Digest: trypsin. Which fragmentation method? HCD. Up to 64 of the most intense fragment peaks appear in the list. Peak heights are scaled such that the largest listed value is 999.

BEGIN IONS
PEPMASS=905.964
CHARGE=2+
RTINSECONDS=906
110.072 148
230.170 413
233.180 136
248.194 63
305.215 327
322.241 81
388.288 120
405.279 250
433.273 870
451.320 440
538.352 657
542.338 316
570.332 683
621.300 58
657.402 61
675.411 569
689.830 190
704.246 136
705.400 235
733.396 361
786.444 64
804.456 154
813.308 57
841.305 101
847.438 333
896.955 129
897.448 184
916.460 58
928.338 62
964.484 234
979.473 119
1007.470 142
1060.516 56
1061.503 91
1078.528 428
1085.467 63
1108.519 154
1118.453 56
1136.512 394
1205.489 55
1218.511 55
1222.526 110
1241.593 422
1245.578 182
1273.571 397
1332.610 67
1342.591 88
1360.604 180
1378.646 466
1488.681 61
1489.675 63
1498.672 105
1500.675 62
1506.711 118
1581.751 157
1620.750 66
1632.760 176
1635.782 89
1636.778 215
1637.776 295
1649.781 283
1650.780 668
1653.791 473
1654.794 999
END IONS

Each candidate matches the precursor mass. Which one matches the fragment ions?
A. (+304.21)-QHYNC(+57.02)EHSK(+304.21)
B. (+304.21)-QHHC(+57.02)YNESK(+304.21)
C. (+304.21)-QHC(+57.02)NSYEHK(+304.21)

Final answer: A, (+304.21)-QHYNC(+57.02)EHSK(+304.21).

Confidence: almost certain, 99%
Peak identities: y1+ (451.32), y2+ (538.35), y3+ (675.41), y4+ (804.46), y5+ (964.48), y6+ (1078.53), y7+ (1241.59), y7++ (621.30), y8+ (1378.65), y8++ (689.83), b1+ (433.27), b2+ (570.33), b3+ (733.40), b4+ (847.44), b5+ (1007.47), b6+ (1136.51), b7+ (1273.57), b8+ (1360.60), y3-H2O+ (657.40), y4-H2O+ (786.44), y6-H2O+ (1060.52), y6-NH3+ (1061.50), b8-H2O+ (1342.59), a1+ (405.28), a2+ (542.34), a3+ (705.40), a5+ (979.47), a6+ (1108.52), a7+ (1245.58), a8+ (1332.61), p-H2O++ (896.96), p-NH3++ (897.45), immonium H (110.07), whole tag (305.22)